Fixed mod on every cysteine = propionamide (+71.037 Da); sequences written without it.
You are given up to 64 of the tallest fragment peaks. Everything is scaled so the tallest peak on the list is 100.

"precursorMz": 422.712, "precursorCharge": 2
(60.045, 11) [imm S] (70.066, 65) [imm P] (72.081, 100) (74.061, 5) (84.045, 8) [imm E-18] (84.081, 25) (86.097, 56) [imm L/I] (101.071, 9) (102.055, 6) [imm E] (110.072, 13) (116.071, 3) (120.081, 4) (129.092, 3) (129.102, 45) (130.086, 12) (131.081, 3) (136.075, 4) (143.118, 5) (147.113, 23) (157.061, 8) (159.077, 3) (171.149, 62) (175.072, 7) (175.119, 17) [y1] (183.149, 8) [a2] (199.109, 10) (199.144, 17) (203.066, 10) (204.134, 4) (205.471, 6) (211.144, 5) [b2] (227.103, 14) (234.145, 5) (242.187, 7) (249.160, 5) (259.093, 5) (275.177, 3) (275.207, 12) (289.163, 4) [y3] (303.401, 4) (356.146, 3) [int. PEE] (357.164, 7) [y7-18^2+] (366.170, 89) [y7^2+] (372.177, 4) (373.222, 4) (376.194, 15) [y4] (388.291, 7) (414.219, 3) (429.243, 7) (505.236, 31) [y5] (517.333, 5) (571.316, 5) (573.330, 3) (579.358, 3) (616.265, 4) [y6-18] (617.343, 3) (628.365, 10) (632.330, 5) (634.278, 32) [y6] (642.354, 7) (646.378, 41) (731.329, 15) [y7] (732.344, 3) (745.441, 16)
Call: LPEESGGR (0.99)
Elemental formula: C34H57N11O14
Calculated mass: 843.4086 Da
Matched intensity: 40%
Backbone bonds with an ion: 6 of 7
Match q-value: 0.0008
Taxon: Homo sapiens
Measured neutral mass: 843.409 Da

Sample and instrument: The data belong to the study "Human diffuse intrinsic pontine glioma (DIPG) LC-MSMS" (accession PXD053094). The sample was taken from Homo sapiens. The study examines how H3.3K27M oncohistones drive CREB5/ID1 expression to sustain stem-like states in diffuse intrinsic pontine glioma cells, and how CREB5 cooperates with BRG1. Flag-tag immunoprecipitation coupled with mass spectrometry was used to identify interaction partners of a Flag-tagged bait, compared with an empty-vector control. Experimental condition: material: anti-Flag immunoprecipitate from whole-cell lysate; extract: Flag affinity pull-down, SDS-PAGE gel bands. Proteolysis was carried out with trypsin. Instrument and fragmentation method: Q Exactive HF, HCD.